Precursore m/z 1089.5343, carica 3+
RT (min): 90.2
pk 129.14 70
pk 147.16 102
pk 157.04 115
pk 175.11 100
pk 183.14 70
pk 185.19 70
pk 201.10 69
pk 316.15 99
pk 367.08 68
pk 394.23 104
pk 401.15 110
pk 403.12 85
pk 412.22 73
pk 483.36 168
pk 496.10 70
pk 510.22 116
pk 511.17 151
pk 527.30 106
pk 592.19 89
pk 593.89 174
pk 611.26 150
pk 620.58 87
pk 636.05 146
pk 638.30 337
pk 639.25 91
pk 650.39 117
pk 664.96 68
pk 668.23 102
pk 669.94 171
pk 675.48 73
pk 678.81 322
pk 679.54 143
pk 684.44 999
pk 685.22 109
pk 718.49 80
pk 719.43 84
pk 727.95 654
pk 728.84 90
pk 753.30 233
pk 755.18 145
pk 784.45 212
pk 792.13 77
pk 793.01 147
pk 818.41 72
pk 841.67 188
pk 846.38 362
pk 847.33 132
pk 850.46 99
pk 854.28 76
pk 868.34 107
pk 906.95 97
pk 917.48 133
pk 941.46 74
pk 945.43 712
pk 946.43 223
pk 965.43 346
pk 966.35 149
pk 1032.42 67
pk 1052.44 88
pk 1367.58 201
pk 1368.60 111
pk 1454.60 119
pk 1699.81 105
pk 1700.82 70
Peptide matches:
1. TTGTRETVVSGPLGVEDISPSMSPDDKSFTR, 0.99
Elemental formula: C137H224N38O52S; Calculated monoisotopic mass: 3265.5773 Da; Error: +1.2 ppm; Share of listed intensity explained: 69%; Bond coverage: 17 of 30; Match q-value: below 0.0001; Residues the ladder does not order: T1-V8, S10-P12, V15-E16, P20-S21, S28-T30
Annotated peaks: 157.04: y1-H2O | 175.11: y1 | 185.19: b2-H2O | 483.36: y8^2 | 510.22: y4 | 592.19: y10^2 | 593.89: b12^2 | 638.30: y5 | 639.25: y5 isotope | 650.39: b13^2 | 678.81: b14^2 | 684.44: y12^2 | 727.95: y13^2 | 753.30: y6 | 793.01: b16^2 | 818.41: a8 | 841.67: b17-H2O^2 or y15^2 | 846.38: b8 | 847.33: b8 isotope | 850.46: b17^2 | 868.34: y7 | 917.48: a9 or y26^3 | 941.46: b19-H2O^2 | 945.43: b9 | 946.43: b9 isotope | 965.43: y8 | 966.35: y8 isotope | 1052.44: y9 | 1367.58: y12 | 1368.60: y12 isotope | 1454.60: y13 | 1699.81: b17 | 1700.82: b17 isotope

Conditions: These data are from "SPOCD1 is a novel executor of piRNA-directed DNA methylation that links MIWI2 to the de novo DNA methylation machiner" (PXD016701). Biological source: Mus musculus. Sample conditions: material: foetal testis; time: embryonic day 16.5; genotype: Spocd1 HA-tagged (Spocd1HA/+); treatment: benzonase; extract: anti-HA immunoprecipitation. Protease for the digest: trypsin. MS instrument: Orbitrap Fusion Lumos | fragmentation: HCD. Fragments were measured at unit resolution, so match them within 0.5 m/z.